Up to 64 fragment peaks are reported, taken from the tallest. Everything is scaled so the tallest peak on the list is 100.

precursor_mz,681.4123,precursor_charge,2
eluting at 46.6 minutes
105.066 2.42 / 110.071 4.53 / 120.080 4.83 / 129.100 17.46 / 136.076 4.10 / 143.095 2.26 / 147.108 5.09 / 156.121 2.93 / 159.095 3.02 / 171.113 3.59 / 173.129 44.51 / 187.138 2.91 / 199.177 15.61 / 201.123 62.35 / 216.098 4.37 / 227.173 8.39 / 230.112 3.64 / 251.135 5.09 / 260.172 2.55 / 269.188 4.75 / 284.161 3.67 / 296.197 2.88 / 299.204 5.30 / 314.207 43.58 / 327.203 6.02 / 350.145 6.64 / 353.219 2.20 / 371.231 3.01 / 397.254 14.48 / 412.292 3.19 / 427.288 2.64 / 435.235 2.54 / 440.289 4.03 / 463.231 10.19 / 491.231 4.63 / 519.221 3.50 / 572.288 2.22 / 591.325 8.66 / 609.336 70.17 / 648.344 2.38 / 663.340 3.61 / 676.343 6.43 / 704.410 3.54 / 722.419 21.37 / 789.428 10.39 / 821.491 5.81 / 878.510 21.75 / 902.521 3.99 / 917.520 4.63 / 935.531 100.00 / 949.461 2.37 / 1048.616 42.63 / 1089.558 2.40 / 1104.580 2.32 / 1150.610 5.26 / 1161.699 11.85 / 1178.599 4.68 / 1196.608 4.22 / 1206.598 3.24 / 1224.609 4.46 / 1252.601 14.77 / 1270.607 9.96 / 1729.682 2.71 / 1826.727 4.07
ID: SILLGGVIPDHLK
Assignment confidence: 0.99
Modifications: none
Elemental formula: C63H108N16O17
Matched intensity: 71%
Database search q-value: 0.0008
Peptide ends: one end was not made by the enzyme
Residues whose order the peaks leave open: S1-I2, P9-D10, H11-K13
Marked peaks:
105.066 2.42 [n/a] / 110.071 4.53 [Imm-H] / 120.080 4.83 [n/a] / 129.100 17.46 [n/a] / 136.076 4.10 [n/a] / 143.095 2.26 [n/a] / 147.108 5.09 [n/a] / 156.121 2.93 [n/a] / 159.095 3.02 [n/a] / 171.113 3.59 [LG internal] / 173.129 44.51 [a2] / 187.138 2.91 [n/a] / 199.177 15.61 [n/a] / 201.123 62.35 [b2] / 216.098 4.37 [n/a] / 227.173 8.39 [IL internal] / 230.112 3.64 [n/a] / 251.135 5.09 [n/a] / 260.172 2.55 [n/a] / 269.188 4.75 [n/a] / 284.161 3.67 [n/a] / 296.197 2.88 [b3-H2O] / 299.204 5.30 [n/a] / 314.207 43.58 [b3] / 327.203 6.02 [LGGV internal] / 350.145 6.64 [PDH internal] / 353.219 2.20 [n/a] / 371.231 3.01 [n/a] / 397.254 14.48 [y3] / 412.292 3.19 [n/a] / 427.288 2.64 [b4] / 435.235 2.54 [n/a] / 440.289 4.03 [n/a] / 463.231 10.19 [IPDH internal] / 491.231 4.63 [n/a] / 519.221 3.50 [n/a] / 572.288 2.22 [n/a] / 591.325 8.66 [y5-H2O] / 609.336 70.17 [y5] / 648.344 2.38 [n/a] / 663.340 3.61 [n/a] / 676.343 6.43 [n/a] / 704.410 3.54 [y6-H2O] / 722.419 21.37 [y6] / 789.428 10.39 [n/a] / 821.491 5.81 [y7] / 878.510 21.75 [y8] / 902.521 3.99 [n/a] / 917.520 4.63 [y9-H2O] / 935.531 100.00 [y9] / 949.461 2.37 [n/a] / 1048.616 42.63 [y10] / 1089.558 2.40 [n/a] / 1104.580 2.32 [n/a] / 1150.610 5.26 [n/a] / 1161.699 11.85 [y11] / 1178.599 4.68 [n/a] / 1196.608 4.22 [n/a] / 1206.598 3.24 [n/a] / 1224.609 4.46 [n/a] / 1252.601 14.77 [n/a] / 1270.607 9.96 [n/a] / 1729.682 2.71 [n/a] / 1826.727 4.07 [n/a]

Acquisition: Cleavage enzyme: trypsin.